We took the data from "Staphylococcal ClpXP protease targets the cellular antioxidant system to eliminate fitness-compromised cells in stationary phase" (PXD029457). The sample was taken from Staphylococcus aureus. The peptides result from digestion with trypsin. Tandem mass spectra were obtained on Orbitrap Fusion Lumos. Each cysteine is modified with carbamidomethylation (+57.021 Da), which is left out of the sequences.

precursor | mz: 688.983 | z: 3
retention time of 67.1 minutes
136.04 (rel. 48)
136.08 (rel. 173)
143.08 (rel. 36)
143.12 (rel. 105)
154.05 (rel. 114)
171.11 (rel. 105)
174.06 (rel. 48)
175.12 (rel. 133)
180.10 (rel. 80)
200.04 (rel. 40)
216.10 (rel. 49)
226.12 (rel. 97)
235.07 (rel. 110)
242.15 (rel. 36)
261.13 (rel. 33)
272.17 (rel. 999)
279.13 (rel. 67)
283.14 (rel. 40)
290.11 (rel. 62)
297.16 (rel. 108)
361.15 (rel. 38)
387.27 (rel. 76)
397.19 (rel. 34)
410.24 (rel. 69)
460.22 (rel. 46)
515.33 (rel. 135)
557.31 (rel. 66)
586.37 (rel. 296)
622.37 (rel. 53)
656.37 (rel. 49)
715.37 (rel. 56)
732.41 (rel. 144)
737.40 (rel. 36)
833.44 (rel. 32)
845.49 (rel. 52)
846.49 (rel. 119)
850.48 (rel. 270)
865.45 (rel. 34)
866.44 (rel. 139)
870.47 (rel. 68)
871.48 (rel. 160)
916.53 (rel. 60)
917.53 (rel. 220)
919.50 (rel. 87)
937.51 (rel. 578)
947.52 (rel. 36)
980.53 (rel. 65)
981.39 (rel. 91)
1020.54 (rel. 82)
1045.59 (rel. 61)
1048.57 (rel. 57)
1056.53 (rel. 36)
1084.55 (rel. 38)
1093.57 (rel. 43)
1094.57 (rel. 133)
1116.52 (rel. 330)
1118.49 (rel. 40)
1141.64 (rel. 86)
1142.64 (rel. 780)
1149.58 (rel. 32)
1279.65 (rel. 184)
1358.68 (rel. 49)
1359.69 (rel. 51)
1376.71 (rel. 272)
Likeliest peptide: VAAW[Dioxidation]YDNEM[Oxidation]SYTAQLVR
Confidence: highly likely
Alternatives: none
Theoretical neutral mass: 2063.9259 Da
Intensity explained: 30%
Backbone bonds with an ion: 10 of 16
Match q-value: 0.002
Measured neutral mass: 2063.927 Da
Order not fixed by the main ion series: V1-A2, Y5-E8, Y11-T12, L15-V16
Ions assigned:
* 136.08 = imm(Y)
* 143.12 = a2
* 171.11 = b2
* 175.12 = y1
* 242.15 = b3
* 361.15 = int AAW[Dioxidation]
* 387.27 = y3
* 460.22 = b4
* 515.33 = y4
* 586.37 = y5
* 833.44 = y7-NH3
* 850.48 = y7
* 919.50 = y8-H2O
* 937.51 = y8
* 981.39 = b8
* 1020.54 = y9-CH4SO
* 1084.55 = y9
* 1149.58 = y10-CH4SO